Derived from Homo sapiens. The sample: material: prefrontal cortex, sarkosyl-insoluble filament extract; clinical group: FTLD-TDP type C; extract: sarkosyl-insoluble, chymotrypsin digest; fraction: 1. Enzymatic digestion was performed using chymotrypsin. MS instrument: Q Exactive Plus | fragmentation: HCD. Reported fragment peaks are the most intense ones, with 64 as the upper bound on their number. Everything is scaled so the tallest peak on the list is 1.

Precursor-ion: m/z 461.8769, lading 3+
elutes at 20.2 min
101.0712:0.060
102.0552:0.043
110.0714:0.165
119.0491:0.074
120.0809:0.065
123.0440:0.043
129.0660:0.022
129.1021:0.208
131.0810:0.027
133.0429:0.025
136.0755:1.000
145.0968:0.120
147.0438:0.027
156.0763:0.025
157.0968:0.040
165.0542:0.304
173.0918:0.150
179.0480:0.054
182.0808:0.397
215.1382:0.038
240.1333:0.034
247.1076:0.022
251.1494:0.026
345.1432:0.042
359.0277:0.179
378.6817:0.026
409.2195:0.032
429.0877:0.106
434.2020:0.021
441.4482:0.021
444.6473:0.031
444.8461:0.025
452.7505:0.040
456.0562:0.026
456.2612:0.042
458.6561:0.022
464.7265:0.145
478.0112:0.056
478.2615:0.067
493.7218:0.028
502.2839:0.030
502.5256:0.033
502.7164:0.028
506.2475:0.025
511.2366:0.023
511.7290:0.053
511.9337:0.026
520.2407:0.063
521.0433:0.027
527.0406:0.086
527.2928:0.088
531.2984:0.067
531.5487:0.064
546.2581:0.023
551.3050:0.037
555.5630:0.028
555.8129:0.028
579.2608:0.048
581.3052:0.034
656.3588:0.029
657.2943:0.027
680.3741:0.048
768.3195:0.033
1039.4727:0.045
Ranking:
1. TAVHKDDSGQYY (90%)
Formula: C60H86N16O22
Mass error: -1.0 ppm
Share of listed intensity explained: 44%
Cleavages seen: 4 of 11
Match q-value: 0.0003
Protein: Junctional adhesion molecule C (JAM3, Q9BX67)
Location: 207-218
Taxon: Homo sapiens
Precursor neutral mass: 1382.609 Da
Fragment ions: immonium Q at 101.07, immonium H at 110.07, immonium Y at 136.08, a2 at 145.10, b2 at 173.09, y1 at 182.08, y2 at 345.14, b4 at 409.22, b10-18^2 at 511.24, b10-17^2 at 511.73, b10^2 at 520.24, b10 at 1039.47